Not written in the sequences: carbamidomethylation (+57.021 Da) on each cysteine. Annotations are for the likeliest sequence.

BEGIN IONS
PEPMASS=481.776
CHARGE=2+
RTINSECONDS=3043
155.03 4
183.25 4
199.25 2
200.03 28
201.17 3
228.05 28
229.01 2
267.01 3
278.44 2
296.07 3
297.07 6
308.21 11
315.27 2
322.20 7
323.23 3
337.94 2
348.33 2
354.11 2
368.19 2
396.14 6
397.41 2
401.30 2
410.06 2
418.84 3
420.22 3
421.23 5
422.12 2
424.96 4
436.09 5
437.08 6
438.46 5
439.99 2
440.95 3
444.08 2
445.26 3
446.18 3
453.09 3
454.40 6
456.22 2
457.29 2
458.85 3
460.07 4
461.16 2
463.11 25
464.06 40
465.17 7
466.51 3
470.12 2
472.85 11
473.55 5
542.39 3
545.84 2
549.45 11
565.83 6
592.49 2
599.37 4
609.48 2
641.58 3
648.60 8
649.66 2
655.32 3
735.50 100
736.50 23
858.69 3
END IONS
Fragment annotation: 322.20 -> y2; 421.23 -> y3; 549.45 -> y4; 735.50 -> y6; 228.05 -> b2; 542.39 -> b5; 641.58 -> b6; 297.07 -> b3-18; 200.03 -> a2; 472.85 -> p-18^2; 422.12 -> y3 13C; 736.50 -> y6 13C
Candidates:
1) NISVQVFR (prob. 99%)
Modifications: none | Molecular formula: C43H71N13O12 | Monoisotopic mass: 961.5345 Da | Share of listed intensity explained: 49% | Bond coverage: 4 of 7 | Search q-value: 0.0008 | Neutral mass: 961.537 Da | Residues whose order the peaks leave open: N1-I2, S3-V4, F7-R8

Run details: Protease used: trypsin. Note that the instrument was LTQ Orbitrap Elite. The fragment scans are low resolution (about ±0.5 m/z).